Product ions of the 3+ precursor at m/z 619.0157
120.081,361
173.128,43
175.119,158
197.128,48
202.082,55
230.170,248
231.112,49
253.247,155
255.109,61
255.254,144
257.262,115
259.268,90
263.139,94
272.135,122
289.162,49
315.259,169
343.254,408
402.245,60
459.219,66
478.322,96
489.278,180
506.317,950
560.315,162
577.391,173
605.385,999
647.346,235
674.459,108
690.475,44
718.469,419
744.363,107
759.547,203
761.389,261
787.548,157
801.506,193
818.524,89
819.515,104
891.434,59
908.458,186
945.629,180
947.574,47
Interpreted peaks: 120.081 (F immonium) | 175.119 (y1) | 202.082 (NS internal) | 230.170 (whole tag) | 263.139 (YV internal) | 272.135 (y2-NH3) | 289.162 (y2) | 315.259 (a1) | 343.254 (b1) | 402.245 (y3) | 478.322 (a2) | 489.278 (y4) | 506.317 (b2) | 560.315 (y5) | 577.391 (a3) | 605.385 (b3) | 647.346 (y6) | 690.475 (a4) | 718.469 (b4) | 744.363 (y7-NH3) | 761.389 (y7) | 801.506 (b5-H2O) | 819.515 (b5) | 891.434 (y8-NH3) | 908.458 (y8) | 947.574 (b6)
Interpretation: (tmt)-IYVLTQFNSASLNR
Confidence in the match: 99%
Alternatives: n/a
Chemical formula: C81[13C]4H136N21[15N]O24
Precursor mass error: +2.7 ppm
Bond coverage: 13 of 13
Order not fixed by the main ion series: none

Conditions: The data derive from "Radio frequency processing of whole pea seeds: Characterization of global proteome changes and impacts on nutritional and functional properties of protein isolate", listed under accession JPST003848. The sample originates from Lathyrus oleraceus subsp. oleraceus. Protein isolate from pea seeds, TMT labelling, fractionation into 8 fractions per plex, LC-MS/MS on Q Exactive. Experimental condition: material: seed protein isolate. enzyme=trypsin. The data come from Q Exactive.